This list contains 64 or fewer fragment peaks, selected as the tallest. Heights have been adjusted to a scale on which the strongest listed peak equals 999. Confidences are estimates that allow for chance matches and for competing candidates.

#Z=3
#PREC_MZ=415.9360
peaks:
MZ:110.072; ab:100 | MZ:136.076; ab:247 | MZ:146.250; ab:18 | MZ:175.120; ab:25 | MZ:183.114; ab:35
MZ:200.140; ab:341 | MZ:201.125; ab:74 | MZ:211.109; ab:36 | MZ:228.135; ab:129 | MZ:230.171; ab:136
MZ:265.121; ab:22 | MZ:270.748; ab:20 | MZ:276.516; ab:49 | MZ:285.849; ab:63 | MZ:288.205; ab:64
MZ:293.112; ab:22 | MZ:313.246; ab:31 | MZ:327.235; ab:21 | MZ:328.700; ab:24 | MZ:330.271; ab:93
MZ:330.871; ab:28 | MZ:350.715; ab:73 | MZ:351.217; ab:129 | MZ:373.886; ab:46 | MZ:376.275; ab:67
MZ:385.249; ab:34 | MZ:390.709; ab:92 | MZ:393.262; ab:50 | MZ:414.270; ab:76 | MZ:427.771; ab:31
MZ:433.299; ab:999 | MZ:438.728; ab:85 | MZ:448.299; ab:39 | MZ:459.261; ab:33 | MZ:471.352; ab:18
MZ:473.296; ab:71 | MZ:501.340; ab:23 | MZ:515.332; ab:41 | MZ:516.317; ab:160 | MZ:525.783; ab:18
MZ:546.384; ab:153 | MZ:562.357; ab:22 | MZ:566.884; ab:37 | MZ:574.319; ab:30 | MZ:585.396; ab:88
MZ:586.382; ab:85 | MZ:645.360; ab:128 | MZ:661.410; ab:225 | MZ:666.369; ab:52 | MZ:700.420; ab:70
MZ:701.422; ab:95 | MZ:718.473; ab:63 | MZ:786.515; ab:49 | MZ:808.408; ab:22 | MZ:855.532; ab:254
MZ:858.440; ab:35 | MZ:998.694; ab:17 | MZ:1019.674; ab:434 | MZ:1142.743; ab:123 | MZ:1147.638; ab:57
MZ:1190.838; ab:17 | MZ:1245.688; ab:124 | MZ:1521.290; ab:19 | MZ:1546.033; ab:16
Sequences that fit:
1. NLK[TMT6plex]DLGK[TMT6plex], 0.98
Monoisotopic mass: 1244.7858 Da
Precursor mass error: +0.3 ppm
Intensity explained: 41%
Backbone bonds with an ion: 5 of 6
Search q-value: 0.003
Source protein: Isoform 2 of Synaptosomal-associated protein 25 (Snap25, P60879-2)
Protein positions: 77-83
Precursor neutral mass: 1244.786 Da
Residues whose order the peaks leave open: N1-L2
Interpreted peaks: a2 at 200.140, b2-NH3 at 211.109, b2 at 228.135, intact tag at 230.171, b4^2 at 350.715, y1 at 376.275, y2 at 433.299, y3 at 546.384, b3 at 585.396, int LK[TMT6plex]D at 586.382, y4 at 661.410, b4 at 700.420

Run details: The sample originates from Mus musculus. Digested with trypsin. The measurements were made on LTQ Orbitrap Velos. The software merged each recognised isotope cluster into one peak at charge 1.